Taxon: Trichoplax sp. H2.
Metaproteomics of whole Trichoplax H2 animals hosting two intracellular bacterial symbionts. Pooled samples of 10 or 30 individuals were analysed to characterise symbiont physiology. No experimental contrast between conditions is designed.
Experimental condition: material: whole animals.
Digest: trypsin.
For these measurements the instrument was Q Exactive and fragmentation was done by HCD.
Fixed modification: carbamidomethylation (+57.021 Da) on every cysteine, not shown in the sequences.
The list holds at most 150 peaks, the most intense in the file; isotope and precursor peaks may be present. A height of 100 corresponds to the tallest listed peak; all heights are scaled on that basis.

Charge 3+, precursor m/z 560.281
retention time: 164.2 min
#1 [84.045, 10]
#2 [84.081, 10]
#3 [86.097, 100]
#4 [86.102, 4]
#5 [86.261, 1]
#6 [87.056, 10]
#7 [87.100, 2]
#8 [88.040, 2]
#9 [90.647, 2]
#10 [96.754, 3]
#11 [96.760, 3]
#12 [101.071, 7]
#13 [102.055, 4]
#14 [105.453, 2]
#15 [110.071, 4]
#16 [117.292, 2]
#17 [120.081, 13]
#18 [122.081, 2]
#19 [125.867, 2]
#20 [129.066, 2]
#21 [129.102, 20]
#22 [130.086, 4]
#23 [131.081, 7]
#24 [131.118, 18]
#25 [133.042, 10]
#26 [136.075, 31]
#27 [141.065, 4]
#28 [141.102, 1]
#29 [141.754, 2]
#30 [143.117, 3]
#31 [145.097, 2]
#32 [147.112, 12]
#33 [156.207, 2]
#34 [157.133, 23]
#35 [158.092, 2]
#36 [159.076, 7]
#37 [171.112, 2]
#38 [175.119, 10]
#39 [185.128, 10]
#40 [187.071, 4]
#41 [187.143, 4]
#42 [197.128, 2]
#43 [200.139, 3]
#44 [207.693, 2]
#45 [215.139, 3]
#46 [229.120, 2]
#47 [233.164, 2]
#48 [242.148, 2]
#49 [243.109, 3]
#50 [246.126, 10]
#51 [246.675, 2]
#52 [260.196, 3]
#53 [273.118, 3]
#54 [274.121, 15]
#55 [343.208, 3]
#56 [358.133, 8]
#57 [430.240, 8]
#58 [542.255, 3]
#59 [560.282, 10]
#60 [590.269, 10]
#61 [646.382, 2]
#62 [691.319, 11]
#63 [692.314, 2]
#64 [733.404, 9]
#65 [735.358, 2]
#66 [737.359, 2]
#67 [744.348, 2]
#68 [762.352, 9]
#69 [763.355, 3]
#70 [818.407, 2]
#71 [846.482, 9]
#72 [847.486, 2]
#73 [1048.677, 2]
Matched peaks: [(175.119, "y1 +R"), (343.208, "y3 +PA"), (430.240, "y4 +S"), (590.269, "y5 +C"), (691.319, "y6 +T"), (762.352, "y7 +A"), (185.128, "b2 +AL"), (542.255, "b5 +DNQ"), (818.407, "b7 +IY"), (158.092, "y1-NH3"), (744.348, "y7-H2O"), (157.133, "a2"), (143.117, "internal VA-CO"), (171.112, "internal VA"), (242.148, "internal QI"), (243.109, "internal NQ"), (358.133, "internal DNQ"), (84.045, "immonium Q-NH3"), (86.097, "immonium L/I"), (87.056, "immonium N"), (88.040, "immonium D"), (101.071, "immonium Q"), (133.042, "immonium C(cam)"), (136.075, "immonium Y"), (763.355, "y7 isotope")]
Top hit: ALDNQIYVATCSPAR
How sure: 0.99
Modified residues: only the fixed ones
Chemical formula: C71H115N21O24S
Calculated monoisotopic mass: 1677.8145 Da
Explained intensity: 55%
Cleavages seen: 9 of 14
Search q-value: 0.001
Source protein: omega-amidase (TRIADDRAFT_56014, B3RTR0)
Residues: 197-211